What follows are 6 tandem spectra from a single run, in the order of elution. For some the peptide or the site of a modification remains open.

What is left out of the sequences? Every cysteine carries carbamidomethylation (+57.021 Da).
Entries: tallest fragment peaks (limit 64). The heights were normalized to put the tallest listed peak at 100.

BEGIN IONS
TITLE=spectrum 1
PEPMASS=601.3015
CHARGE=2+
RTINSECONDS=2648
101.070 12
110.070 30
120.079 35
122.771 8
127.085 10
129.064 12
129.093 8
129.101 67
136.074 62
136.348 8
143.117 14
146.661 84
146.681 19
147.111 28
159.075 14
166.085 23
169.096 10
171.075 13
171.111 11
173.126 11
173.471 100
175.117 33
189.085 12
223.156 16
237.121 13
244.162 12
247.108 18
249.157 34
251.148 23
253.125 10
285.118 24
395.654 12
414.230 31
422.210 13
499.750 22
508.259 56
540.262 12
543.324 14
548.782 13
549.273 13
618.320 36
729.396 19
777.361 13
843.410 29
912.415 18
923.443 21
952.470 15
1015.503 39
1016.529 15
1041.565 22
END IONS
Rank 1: no reliable match
Neutral mass: 1200.588 Da

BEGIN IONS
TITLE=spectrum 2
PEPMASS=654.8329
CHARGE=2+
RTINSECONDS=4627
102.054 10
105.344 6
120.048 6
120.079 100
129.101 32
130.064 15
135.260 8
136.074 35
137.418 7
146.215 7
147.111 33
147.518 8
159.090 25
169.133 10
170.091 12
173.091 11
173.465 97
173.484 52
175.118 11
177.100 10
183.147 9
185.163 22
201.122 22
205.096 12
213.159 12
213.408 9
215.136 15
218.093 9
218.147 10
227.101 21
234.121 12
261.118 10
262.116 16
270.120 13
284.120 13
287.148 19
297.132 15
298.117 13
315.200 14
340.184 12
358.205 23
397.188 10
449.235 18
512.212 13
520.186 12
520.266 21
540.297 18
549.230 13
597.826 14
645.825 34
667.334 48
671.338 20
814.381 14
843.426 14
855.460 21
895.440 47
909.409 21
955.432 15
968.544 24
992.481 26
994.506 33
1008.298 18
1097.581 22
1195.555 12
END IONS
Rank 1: QWVDIFASSGAK (very strong)
Taxon: Labeo rohita
Neutral mass: 1307.651 Da
Peaks accounted for:
Imm-F: 120.079
y1-H2O: 129.101
y1: 147.111
Imm-W: 159.090
y2-NH3: 201.122
y2: 218.147
a2: 287.148
b2-H2O: 297.132
b2-NH3: 298.117
y5: 449.235
b4-NH3: 512.212
y6: 520.266
parent-H2O^2: 645.825
y7: 667.334
y9: 895.440
y10: 994.506
Probable co-eluting peptide: IPELAINPLGDR (2+, m/z 654.37): y1 175.118, b3 340.184, y6 671.338, y8 855.460, y9 968.544, y10 1097.581

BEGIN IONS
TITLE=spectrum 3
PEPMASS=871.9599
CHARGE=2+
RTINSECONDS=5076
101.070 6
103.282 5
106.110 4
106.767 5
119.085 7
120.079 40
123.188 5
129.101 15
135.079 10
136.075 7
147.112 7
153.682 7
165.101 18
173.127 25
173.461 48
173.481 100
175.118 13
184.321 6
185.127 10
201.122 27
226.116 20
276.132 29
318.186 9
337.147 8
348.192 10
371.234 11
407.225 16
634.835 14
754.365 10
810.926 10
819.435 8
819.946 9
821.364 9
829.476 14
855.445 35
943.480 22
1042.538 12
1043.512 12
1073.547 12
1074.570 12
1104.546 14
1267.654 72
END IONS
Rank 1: SLFQPQVSFYNTLAK (strong)
Neutral mass: 1741.905 Da
Peaks accounted for:
Imm-Q: 101.070
Imm-F: 120.079
y1-H2O: 129.101
Imm-Y: 136.075
y1: 147.112
a2: 173.127
b2: 201.122
b3: 348.192
y14-H2O^2: 819.435
y8: 943.480
y9: 1042.538
y11: 1267.654

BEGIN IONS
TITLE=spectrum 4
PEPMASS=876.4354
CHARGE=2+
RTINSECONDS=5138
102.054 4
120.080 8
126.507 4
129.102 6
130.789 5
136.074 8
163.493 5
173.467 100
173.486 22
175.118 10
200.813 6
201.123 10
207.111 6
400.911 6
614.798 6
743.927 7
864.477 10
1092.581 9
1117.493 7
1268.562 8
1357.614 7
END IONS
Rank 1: unassigned
Neutral mass: 1750.856 Da

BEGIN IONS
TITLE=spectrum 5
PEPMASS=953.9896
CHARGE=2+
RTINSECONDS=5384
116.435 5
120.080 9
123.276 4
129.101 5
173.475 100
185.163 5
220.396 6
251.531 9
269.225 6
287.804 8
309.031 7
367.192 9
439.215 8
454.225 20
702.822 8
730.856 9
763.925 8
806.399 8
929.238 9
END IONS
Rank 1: not identified
Neutral mass: 1905.965 Da

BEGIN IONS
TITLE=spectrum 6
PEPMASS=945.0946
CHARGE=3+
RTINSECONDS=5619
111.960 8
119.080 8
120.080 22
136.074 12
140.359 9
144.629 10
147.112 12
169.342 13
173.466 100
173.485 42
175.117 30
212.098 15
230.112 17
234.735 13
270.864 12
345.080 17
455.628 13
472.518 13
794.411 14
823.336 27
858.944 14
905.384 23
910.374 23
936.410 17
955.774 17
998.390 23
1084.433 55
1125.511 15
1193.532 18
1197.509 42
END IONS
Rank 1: TQNSWGSGDLFQTTLISSSGEEMAMR (strong)
Neutral mass: 2832.262 Da
Peaks accounted for:
Imm-F: 120.080
y1: 175.117
b2-H2O: 212.098
b2: 230.112
y7: 823.336
y8: 910.374
y10: 1084.433
y11: 1197.509

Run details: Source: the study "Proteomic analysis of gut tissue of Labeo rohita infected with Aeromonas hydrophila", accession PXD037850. Source organism: Labeo rohita. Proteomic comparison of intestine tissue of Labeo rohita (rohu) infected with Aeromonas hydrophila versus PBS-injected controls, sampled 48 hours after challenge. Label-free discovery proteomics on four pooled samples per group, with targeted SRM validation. SDS lysis, FASP trypsin digestion, C18 tip cleanup; 1 ug peptides on Easy-nLC 1200 with Orbitrap Fusion, 120 min gradient, DDA, label-free quantification. Sample details: material: intestine tissue; treatment: vehicle (PBS injection); time: 48 hours post infection. The sample was digested using trypsin. For these measurements the instrument was Orbitrap Fusion and fragmentation was done by HCD.